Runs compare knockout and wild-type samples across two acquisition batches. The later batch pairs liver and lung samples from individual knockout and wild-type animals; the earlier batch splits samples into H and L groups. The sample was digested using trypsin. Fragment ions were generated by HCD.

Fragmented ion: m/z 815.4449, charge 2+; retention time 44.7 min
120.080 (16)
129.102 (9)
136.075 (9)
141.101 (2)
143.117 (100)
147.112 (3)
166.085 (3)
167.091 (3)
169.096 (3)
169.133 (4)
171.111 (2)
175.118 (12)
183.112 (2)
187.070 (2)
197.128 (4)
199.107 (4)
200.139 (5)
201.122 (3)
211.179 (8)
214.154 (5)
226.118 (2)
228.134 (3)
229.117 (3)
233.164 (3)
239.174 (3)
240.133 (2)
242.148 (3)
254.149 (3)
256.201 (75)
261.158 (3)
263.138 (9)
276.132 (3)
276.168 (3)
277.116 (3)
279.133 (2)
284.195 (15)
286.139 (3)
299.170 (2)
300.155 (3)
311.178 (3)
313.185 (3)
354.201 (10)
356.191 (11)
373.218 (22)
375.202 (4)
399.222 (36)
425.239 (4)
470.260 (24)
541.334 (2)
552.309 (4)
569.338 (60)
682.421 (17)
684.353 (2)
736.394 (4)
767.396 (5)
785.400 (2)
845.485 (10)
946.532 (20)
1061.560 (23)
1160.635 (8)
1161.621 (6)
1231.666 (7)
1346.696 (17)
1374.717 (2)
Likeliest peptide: (cam)-LLDAVDTYIPVPTR
Posterior probability: 90%
Mods: carbamidomethylation on the N-terminus
Elemental formula: C74H120N18O23
Error: -1.3 ppm
Matched intensity: 66%
Cleavages seen: 10 of 13
Order taken from the database: V5-D6, I9-V11
Peak annotations: 143.12 (a1) | 256.20 (a2) | 399.22 (b3) | 470.26 (b4) | 373.22 (y3) | 946.53 (y8) | 682.42 (y6) | 1346.70 (y12) | 284.20 (b2) | 175.12 (y1) | 356.19 (y3-NH3) | 845.49 (y7) | 136.08 (Imm-Y) | 1160.64 (y10) | 1231.67 (y11) | 767.40 (b7-H2O) | 169.13 (internal PV-CO) | 552.31 (y5-NH3) | 199.11 (internal PT) | 197.13 (internal PV) | 201.12 (internal LD-CO) | 286.14 (internal DAV) | 276.17 (y2) | 229.12 (internal LD) | 300.16 (internal LDA) | 785.40 (b7) | 187.07 (internal DA) | 171.11 (b1) | 684.35 (b6)